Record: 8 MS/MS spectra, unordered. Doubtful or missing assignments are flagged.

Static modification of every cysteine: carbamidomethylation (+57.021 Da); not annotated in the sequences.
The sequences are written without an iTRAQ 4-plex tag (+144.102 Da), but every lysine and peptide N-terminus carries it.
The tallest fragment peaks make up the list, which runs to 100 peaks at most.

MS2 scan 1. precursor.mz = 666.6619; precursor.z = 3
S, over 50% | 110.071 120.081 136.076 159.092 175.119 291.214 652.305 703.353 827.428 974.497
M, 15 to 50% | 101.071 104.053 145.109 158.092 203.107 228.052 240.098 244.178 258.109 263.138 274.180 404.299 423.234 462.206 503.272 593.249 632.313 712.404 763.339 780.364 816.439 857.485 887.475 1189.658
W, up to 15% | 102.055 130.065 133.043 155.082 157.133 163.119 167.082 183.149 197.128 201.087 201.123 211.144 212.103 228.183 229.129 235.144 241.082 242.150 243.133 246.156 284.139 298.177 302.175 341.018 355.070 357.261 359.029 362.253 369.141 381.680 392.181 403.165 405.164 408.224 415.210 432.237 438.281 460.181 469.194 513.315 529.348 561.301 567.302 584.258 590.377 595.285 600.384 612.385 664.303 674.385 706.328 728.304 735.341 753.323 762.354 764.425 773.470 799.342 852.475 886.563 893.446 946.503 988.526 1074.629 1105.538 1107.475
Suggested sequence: unidentified

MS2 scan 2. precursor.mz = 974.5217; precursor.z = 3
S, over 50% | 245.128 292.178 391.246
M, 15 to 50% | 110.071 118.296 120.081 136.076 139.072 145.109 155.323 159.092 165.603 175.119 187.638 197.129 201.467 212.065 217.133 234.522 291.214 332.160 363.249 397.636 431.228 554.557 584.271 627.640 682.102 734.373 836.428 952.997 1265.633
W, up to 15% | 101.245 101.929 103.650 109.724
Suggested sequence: unassigned

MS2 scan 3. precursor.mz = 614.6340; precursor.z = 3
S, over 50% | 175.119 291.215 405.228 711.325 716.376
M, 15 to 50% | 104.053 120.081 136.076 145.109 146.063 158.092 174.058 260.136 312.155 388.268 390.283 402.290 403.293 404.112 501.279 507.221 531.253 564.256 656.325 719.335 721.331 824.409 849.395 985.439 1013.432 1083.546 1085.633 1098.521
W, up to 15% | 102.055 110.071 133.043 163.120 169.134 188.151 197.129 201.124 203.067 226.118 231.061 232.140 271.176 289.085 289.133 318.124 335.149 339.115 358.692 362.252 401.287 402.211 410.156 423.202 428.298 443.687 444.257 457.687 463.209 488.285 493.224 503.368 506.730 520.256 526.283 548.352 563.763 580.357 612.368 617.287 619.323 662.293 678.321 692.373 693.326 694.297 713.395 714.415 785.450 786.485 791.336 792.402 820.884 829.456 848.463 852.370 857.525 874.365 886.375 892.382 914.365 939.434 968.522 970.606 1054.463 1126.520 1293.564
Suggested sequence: no confident match

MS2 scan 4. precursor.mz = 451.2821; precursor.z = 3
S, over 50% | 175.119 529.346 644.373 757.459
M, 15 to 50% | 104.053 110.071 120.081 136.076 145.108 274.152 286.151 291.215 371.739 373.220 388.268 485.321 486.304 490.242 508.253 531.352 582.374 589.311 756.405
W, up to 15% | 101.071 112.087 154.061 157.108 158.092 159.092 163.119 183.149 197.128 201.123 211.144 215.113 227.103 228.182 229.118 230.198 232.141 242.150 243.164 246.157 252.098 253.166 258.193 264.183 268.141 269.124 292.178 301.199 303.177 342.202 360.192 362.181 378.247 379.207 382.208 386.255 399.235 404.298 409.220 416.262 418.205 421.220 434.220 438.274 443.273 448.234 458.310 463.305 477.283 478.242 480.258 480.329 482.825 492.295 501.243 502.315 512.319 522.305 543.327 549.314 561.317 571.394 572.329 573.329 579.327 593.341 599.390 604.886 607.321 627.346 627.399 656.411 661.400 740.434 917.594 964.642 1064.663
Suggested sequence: LLRQSPPLAGR (75%)
Peak annotations: {"175.119": "y1", "232.141": "y2", "303.177": "y3", "416.262": "y4", "258.193": "b1", "371.739": "b5 2+", "157.108": "y1-H2O", "158.092": "y1-NH3", "215.113": "y2-NH3", "286.151": "y3-NH3", "399.235": "y4-NH3", "593.341": "y6-NH3", "230.198": "a1", "101.071": "immonium Q", "112.087": "immonium R-NH3", "145.108": "intact tag"}

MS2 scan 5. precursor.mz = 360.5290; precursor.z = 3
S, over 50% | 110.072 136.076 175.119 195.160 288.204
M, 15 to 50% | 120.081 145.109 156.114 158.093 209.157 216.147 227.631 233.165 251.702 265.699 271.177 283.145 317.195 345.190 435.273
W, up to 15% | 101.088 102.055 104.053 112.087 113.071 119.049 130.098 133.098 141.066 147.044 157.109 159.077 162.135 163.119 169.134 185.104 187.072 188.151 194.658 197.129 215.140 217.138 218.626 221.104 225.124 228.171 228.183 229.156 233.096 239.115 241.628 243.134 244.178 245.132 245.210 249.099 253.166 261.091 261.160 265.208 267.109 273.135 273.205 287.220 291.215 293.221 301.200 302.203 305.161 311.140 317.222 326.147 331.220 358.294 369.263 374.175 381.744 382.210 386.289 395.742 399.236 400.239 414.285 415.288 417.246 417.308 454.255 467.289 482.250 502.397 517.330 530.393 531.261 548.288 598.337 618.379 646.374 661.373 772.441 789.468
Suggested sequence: AEHYFIR (75%)
Peak annotations: {"175.119": "y1", "288.204": "y2", "435.273": "y3", "598.337": "y4", "216.147": "b1", "345.190": "b2", "482.250": "b3", "241.628": "b3 2+", "157.109": "y1-H2O", "158.093": "y1-NH3", "271.177": "y2-NH3", "188.151": "a1", "317.195": "a2", "454.255": "a3", "233.165": "int(FI-CO)", "239.115": "int(EH-CO)", "249.099": "int(EH-H2O)", "261.160": "int(FI)", "267.109": "int(EH)", "283.145": "int(YF-CO)", "311.140": "int(YF)", "102.055": "immonium E", "110.072": "immonium H", "112.087": "immonium R-NH3", "120.081": "immonium F", "136.076": "immonium Y", "145.109": "intact tag"}

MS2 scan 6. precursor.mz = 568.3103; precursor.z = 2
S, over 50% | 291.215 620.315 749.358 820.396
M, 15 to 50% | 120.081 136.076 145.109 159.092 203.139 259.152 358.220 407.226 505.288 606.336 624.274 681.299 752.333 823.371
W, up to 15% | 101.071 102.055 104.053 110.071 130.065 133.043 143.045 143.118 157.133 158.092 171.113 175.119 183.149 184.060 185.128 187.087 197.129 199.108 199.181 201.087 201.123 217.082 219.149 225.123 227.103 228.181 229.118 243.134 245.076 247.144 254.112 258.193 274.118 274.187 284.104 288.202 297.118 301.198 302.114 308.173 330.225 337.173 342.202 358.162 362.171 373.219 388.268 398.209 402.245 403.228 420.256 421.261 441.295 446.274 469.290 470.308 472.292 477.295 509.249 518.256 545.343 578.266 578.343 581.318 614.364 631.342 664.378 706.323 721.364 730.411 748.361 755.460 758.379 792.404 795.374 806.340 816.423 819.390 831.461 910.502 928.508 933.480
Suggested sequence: unassigned

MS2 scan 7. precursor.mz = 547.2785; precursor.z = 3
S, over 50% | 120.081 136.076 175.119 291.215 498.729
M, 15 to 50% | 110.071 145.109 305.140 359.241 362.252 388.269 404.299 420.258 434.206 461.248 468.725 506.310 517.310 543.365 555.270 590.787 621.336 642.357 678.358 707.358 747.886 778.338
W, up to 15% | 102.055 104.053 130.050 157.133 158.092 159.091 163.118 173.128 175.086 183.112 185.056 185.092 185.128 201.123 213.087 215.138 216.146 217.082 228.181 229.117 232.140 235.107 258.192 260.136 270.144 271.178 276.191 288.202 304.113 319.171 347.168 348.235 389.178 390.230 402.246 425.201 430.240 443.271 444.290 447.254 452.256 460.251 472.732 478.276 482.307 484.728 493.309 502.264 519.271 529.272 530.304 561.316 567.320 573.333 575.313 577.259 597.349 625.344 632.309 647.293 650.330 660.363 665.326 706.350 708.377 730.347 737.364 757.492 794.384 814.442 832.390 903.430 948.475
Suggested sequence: not identified

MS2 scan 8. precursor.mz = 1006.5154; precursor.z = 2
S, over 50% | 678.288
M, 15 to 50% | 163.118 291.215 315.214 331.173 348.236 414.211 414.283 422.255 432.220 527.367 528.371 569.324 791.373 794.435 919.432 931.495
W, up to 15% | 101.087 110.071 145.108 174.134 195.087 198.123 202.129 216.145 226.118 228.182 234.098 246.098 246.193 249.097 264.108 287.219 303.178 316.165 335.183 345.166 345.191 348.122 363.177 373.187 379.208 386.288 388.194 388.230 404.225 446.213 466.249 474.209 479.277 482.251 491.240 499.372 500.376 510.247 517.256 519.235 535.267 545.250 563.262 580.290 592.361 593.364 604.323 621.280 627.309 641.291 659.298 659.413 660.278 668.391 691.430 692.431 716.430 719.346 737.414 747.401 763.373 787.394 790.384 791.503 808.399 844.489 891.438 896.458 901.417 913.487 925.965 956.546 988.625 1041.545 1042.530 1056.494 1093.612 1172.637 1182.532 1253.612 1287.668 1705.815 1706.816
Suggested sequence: none found

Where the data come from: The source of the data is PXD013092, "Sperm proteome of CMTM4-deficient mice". Source species: Mus musculus. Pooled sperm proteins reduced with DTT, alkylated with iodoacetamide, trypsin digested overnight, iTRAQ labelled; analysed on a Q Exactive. The sample: material: sperm; itraq mix: Cmtm4 knockout and wild type. Peptides were generated by digestion with trypsin. The data come from Q Exactive.